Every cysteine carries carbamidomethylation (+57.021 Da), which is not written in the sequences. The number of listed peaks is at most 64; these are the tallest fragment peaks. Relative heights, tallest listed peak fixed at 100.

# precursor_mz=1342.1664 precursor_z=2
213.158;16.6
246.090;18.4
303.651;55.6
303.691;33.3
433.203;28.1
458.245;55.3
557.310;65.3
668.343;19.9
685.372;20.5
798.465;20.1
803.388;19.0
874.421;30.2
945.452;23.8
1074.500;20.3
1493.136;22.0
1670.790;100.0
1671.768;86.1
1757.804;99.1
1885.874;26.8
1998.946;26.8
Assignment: IVMNVQIQSPEQLEEAAEQIEER
Probability: 99%
Competing matches: none
Precursor error: +0.4 ppm
Share of listed intensity explained: 75%
Residues the ladder does not order: I1-V2, M3-N4, P10-E14, E18-I20, E21-R23
Annotated peaks:
213.158  b_2
246.090  int MN
433.203  y_3
458.245  b_4
557.310  b_5
668.343  b_6-NH3
685.372  b_6
798.465  b_7
803.388  y_6
874.421  y_7
945.452  y_8
1074.500  y_9
1670.790  y_14
1757.804  y_15
1885.874  y_16
1998.946  y_17

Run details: The specimen is from Burkholderia sp. H5.7(2011). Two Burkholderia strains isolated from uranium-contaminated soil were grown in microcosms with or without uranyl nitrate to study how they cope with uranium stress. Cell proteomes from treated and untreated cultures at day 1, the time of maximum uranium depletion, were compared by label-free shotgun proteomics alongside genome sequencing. Enzyme used for proteolysis: trypsin. The measurements were made on Q Exactive.